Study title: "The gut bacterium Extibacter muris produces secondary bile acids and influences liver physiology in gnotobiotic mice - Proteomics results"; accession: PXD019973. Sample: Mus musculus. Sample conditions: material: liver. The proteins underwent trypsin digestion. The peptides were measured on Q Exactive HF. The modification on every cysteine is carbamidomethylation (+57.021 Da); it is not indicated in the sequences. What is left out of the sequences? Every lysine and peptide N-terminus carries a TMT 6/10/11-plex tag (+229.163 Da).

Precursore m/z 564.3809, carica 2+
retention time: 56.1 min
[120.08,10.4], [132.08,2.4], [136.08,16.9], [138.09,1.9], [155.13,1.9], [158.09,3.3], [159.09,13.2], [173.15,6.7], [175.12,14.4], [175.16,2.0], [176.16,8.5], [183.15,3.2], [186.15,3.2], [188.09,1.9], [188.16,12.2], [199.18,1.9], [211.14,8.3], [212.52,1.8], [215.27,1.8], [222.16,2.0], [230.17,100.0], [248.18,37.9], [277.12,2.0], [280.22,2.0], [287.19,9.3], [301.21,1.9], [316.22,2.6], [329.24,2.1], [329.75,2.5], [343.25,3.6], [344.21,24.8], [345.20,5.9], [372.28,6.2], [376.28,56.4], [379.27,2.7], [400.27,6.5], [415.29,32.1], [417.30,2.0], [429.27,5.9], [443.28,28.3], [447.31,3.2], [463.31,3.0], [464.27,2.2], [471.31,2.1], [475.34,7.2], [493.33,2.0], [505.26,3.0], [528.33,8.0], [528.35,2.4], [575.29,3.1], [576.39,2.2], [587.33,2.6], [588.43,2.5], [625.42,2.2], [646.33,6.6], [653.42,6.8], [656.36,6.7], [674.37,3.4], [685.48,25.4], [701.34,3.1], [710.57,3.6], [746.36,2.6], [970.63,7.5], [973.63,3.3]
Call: GGVPLVK
Confidence: confident
Mods: only the fixed ones
Calculated mass: 1126.7480 Da
Explained intensity: 52%
Cleavages seen: 6 of 6
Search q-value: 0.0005
Measured neutral mass: 1126.747 Da
Stretches of unproven order: none
Fragment annotation: intact tag = 230.17; b1 = 287.19; a2 = 316.22; b2 = 344.21; y1 = 376.28; a3 = 415.29; b3 = 443.28; y2 = 475.34; y3 = 588.43; a5 = 625.42; b5 = 653.42; y4 = 685.48